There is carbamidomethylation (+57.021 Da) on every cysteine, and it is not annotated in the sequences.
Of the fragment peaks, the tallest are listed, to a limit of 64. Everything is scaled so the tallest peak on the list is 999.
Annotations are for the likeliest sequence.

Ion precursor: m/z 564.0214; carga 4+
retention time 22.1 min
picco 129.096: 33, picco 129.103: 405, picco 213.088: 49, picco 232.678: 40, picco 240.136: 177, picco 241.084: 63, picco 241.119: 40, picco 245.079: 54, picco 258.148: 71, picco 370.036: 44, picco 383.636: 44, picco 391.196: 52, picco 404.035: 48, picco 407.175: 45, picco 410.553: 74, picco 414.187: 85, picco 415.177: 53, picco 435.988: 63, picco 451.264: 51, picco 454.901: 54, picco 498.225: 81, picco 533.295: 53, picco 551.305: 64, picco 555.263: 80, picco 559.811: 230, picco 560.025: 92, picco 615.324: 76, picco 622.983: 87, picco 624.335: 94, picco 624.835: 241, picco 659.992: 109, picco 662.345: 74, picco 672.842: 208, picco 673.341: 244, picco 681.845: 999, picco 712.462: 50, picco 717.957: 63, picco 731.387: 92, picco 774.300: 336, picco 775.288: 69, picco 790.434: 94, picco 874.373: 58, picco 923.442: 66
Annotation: y1-18 = 129.103 | b2-18 = 241.084 | internal-DE = 245.079 | y2-18 = 258.148 | y7-17(2+) = 451.264 | y11(3+) = 454.901 | b4-18 = 498.225 | y4 = 533.295 | y9-17(2+) = 551.305 | y9(2+) = 559.811 | y10-18(2+) = 615.324 | y10(2+) = 624.335 | y5 = 662.345 | y11-18(2+) = 672.842 | y11-17(2+) = 673.341 | y11(2+) = 681.845 | y12(2+) = 731.387 | b6-18 = 774.300 | b6-17 = 775.288 | y6 = 790.434 | b7-17 = 874.373
Assignment: EEEKM(ox)EVDEAEKKEEKEK [0.90]
Molecular formula: C92H153N23O40S
Calculated monoisotopic mass: 2252.0366 Da
Share of listed intensity explained: 68%
Bond coverage: 7 of 17
Source protein: 26S proteasome non-ATPase regulatory subunit 1 (PSMD1, Q99460)
Residues: 850-867
Organism: Homo sapiens

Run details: Biological source: Homo sapiens. The protein sample was treated with trypsin for digestion. Spectra were acquired by HCD fragmentation.